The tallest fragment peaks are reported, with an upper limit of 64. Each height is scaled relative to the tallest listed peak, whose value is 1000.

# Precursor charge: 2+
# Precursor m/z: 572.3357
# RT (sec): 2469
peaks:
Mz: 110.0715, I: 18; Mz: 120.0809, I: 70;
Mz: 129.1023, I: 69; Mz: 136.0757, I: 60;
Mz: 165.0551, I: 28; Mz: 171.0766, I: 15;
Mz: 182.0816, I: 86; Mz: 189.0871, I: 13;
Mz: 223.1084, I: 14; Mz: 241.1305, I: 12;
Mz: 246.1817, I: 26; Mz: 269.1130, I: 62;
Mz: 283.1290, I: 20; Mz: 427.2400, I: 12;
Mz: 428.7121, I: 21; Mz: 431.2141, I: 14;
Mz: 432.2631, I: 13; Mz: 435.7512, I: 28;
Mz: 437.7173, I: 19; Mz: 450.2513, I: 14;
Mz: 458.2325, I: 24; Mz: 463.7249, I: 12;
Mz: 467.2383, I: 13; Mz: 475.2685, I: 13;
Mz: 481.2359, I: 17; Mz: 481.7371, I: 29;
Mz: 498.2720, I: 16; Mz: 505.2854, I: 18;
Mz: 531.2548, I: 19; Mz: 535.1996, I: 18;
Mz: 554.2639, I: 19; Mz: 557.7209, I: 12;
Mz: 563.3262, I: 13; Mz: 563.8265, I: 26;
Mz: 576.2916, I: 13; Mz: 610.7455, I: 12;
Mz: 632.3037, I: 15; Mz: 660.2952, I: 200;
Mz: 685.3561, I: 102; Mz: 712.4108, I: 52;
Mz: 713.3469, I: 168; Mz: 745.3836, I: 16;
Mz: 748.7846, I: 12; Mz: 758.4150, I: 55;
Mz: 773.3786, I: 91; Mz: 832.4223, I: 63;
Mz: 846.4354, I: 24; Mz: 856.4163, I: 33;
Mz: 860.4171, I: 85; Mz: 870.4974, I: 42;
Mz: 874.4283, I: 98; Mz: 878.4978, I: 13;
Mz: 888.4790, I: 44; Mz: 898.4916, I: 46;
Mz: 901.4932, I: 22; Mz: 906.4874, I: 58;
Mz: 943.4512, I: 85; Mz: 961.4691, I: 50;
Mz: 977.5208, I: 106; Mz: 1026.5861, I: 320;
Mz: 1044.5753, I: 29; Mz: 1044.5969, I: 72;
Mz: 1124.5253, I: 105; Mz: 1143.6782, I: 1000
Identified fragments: 246.1817 y2 +KV | 432.2631 y3 +W | 712.4108 b6 | 898.4916 b7 +W | 1026.5861 b8 +K | 505.2854 b8-NH3^2 | 870.4974 a7 | 563.3262 p-H2O^2 | 563.8265 p-NH3^2
Candidates, best first:
* REAKVQWKV (0.85)
* something unlisted (0.15)
Modifications: none; Formula: C52H86N16O13; Monoisotopic mass: 1142.6560 Da; Precursor error: +0.7 ppm; Bonds covered: 3 of 8; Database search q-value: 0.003; Observed mass: 1142.657 Da; Stretches of unproven order: R1-Q6

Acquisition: The sample comes from Homo sapiens. Conditions of this sample: material: primary tumor tissue (large intestine); clinical group: colorectal adenocarcinoma; extract: HLA class I peptides (W6/32 immunoprecipitation). These are peptides measured without any protease digest. Measurements were performed with Orbitrap Ascend as the instrument.